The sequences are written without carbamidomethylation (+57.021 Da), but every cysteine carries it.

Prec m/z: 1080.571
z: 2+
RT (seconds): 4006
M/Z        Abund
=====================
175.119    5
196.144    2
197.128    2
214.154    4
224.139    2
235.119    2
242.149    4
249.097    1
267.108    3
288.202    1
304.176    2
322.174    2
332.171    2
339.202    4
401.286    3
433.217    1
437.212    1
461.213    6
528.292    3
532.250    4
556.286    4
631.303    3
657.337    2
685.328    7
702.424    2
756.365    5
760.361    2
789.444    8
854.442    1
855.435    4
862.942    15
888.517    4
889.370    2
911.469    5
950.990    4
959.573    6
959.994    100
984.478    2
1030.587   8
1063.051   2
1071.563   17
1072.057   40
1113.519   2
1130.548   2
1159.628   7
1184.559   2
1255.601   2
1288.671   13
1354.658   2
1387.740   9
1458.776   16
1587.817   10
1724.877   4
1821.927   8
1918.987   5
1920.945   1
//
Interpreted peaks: 175.119 y1 +R; 288.202 y2 +L; 401.286 y3 +L; 789.444 y7; 888.517 y8 +V; 1030.587 y10 +AA; 1159.628 y11 +E; 1288.671 y12 +E; 1387.740 y13 +V; 1458.776 y14 +A; 1587.817 y15 +E; 1724.877 y16 +H; 862.942 y16 2+; 1821.927 y17 +P; 911.469 y17 2+; 1918.987 y18 +P; 959.994 y18 2+; 242.149 b2 +QL; 339.202 b3 +P; 1130.548 b10; 950.990 y18-H2O 2+; 224.139 b2-H2O; 322.174 b3-NH3; 556.286 b5-NH3; 685.328 b6-NH3; 756.365 b7-NH3; 854.442 b8-H2O; 855.435 b8-NH3; 984.478 b9-NH3; 1113.519 b10-NH3; 1184.559 b11-NH3; 1255.601 b12-NH3; 1354.658 b13-NH3; 214.154 a2; 1071.563 precursor-H2O 2+; 1072.057 precursor-NH3 2+; 235.119 internal PH; 249.097 internal HE-H2O; 267.108 internal HE; 332.171 internal PPH; 437.212 internal HEAV; 461.213 internal PPHE; 532.250 internal PPHEA
Proposed peptide: QLPPHEAVEEAAVSATELLR [very high, 99%]
Modified residues: none | Formula: C94H154N26O32 | Bond coverage: 14 of 19 | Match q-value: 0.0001 | Precursor neutral mass: 2159.127 Da

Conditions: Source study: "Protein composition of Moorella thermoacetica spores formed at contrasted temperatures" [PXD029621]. The sample was prepared from Moorella thermoacetica ATCC 39073. The sample: strain: ATCC 39073; material: spores; treatment: sporulation at 55 °C; medium: meat liver agar; extract: total spore protein extract. Proteins were subjected to digestion with trypsin. Setup: Exactive Plus, HCD.